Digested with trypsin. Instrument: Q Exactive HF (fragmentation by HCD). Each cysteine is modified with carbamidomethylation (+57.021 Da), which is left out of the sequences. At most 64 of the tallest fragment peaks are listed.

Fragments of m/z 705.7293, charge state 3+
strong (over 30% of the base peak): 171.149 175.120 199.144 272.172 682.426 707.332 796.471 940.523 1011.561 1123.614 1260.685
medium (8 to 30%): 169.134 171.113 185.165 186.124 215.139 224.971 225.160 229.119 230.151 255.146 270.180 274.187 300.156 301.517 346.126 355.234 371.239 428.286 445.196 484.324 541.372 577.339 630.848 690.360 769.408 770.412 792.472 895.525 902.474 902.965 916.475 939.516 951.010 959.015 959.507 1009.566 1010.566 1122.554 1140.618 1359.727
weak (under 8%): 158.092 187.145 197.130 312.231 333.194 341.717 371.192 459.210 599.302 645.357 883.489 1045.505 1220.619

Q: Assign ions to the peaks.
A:
175.120 → y1 +R
272.172 → y2 +P
371.239 → y3 +V
186.124 → y3^2
484.324 → y4 +L
682.426 → y6 +PT
341.717 → y6^2
796.471 → y7 +N
895.525 → y8 +V
1009.566 → y9 +N
1123.614 → y10 +N
1260.685 → y11 +H
630.848 → y11^2
902.474 → y16^2
959.015 → y17^2 +I
199.144 → b2 +VV
312.231 → b3 +I
1220.619 → b11
158.092 → y1-17
255.146 → y2-17
171.149 → a2
169.134 → internal VP-28
187.145 → internal IT-28
197.130 → internal VP
215.139 → internal IT
346.126 → internal TED
445.196 → internal TEDV
459.210 → internal ITED
1010.566 → y9 iso1

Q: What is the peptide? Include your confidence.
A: VVITEDVVHNNVNPTLVPR
Estimated probability: 90%
Apparently also in the isolation window: VAVEAGIGLTWHR/2 at m/z 704.89, with b2 171.113, b3 270.180, y4 599.302, y6 769.408, y8 939.516